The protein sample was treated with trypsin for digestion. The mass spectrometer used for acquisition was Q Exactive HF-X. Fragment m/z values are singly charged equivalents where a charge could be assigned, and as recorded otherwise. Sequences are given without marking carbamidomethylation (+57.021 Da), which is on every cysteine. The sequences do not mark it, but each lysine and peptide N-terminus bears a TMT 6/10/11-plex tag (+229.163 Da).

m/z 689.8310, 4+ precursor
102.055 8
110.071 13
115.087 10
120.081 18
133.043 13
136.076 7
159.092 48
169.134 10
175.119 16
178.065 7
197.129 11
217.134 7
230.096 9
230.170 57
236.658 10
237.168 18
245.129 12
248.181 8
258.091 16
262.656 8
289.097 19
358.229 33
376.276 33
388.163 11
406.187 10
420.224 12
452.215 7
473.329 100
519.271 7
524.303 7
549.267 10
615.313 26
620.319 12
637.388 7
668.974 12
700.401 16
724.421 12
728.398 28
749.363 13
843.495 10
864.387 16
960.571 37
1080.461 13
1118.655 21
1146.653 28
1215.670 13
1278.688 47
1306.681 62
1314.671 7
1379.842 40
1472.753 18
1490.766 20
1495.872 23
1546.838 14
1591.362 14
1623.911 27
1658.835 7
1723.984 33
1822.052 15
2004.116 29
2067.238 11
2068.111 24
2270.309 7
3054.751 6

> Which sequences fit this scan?
KMQNWCPSWSEDETLCAR
P(correct): 0.99

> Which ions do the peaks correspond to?
m/z 175.119: y1
m/z 406.187: y3
m/z 519.271: y4
m/z 620.319: y5
m/z 749.363: y6
m/z 864.387: y7
m/z 1080.461: y9
m/z 960.571: b4
m/z 1146.653: b5
m/z 1306.681: b6
m/z 1490.766: b8
m/z 1472.753: b8-H2O
m/z 1658.835: b9-H2O
m/z 1118.655: a5
m/z 1278.688: a6
m/z 102.055: E immonium
m/z 133.043: C(cam) immonium
m/z 159.092: W immonium
m/z 230.170: intact tag

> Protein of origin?
Eukaryotic translation initiation factor 2A (EIF2A, Q9BY44), residues 127 to 144.